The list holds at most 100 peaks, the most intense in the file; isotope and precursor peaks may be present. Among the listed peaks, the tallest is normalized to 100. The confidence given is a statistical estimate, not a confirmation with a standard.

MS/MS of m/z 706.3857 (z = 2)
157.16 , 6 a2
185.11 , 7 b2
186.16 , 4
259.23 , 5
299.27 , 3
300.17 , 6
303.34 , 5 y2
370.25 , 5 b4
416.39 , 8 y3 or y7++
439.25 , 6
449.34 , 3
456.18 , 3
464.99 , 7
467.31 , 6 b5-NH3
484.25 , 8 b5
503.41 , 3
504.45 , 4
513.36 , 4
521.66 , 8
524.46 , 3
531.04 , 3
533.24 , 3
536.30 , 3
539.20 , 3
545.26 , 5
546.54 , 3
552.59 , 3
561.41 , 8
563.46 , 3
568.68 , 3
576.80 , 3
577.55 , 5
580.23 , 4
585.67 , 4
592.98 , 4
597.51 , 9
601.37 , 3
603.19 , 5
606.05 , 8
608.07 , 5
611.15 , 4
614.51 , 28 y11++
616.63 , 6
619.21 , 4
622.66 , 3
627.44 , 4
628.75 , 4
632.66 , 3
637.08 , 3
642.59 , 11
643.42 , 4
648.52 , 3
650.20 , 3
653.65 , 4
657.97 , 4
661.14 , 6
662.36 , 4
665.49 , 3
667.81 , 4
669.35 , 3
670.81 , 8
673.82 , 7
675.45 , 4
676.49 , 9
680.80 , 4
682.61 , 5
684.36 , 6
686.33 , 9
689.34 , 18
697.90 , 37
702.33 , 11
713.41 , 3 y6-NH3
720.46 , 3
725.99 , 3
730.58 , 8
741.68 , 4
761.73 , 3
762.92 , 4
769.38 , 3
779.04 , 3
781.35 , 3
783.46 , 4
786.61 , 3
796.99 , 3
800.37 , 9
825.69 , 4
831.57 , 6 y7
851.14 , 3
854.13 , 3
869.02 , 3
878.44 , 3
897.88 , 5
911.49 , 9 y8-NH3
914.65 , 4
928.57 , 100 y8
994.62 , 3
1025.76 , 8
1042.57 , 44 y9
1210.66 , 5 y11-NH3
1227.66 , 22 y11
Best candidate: ALGQNPTNAEIRK
Posterior probability: 0.99
Elemental formula: C59H102N20O20
Matched intensity: 38%
Protein match: Calglandulin (LOC110074831, A0A6J0T4W3)
Protein positions: 99-111
Organism: Pogona vitticeps
Observed mass: 1410.757 Da

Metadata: Sample origin: Pogona vitticeps. Proteolysis: trypsin. Spectrometer: Orbitrap Fusion Lumos. Fragment m/z values are accurate only to about 0.5.